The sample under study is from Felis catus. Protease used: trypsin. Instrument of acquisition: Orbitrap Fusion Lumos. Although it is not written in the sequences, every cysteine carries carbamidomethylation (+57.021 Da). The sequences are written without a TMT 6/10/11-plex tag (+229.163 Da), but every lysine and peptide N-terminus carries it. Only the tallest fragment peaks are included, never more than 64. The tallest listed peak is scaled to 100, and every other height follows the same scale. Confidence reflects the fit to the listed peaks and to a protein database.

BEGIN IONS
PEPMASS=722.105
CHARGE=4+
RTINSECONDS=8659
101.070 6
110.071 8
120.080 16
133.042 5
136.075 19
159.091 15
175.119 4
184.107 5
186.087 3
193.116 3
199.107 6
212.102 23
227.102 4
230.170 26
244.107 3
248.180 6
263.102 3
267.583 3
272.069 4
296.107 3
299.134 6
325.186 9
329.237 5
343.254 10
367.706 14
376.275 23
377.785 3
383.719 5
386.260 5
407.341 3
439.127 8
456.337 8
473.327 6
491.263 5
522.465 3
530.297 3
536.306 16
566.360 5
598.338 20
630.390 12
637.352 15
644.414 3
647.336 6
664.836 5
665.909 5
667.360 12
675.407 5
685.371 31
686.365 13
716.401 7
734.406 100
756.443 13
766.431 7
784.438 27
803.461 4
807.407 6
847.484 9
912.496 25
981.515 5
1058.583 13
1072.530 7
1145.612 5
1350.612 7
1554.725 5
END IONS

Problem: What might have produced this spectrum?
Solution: VGPDSVQCYDFGWSPNLPTCK (almost certain)

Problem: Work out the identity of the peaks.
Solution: {"imm(Q)": 101.070, "imm(F)": 120.080, "imm(C(cam))": 133.042, "imm(Y)": 136.075, "imm(W)": 159.091, "internal PN-CO": 184.107, "internal PT": 199.107, "internal PN": 212.102, "intact tag": 230.170, "internal GW": 244.107, "internal DF": 263.102, "internal SPN": 299.134, "internal PNL": 325.186, "b1+": 329.237, "y4++": 367.706, "y1+": 376.275, "b2+": 386.260, "internal CYD": 439.127, "y2+": 536.306, "b4+": 598.338, "y3+": 637.352, "b5-H2O+": 667.360, "b5+": 685.371, "y4-H2O+": 716.401, "y4+": 734.406, "a6+": 756.443, "b6-H2O+": 766.431, "b6+": 784.438, "y5+": 847.484, "b7+": 912.496, "y7+": 1058.583, "b8+": 1072.530, "y8+": 1145.612, "b10+": 1350.612}

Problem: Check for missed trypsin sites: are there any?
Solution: No, none.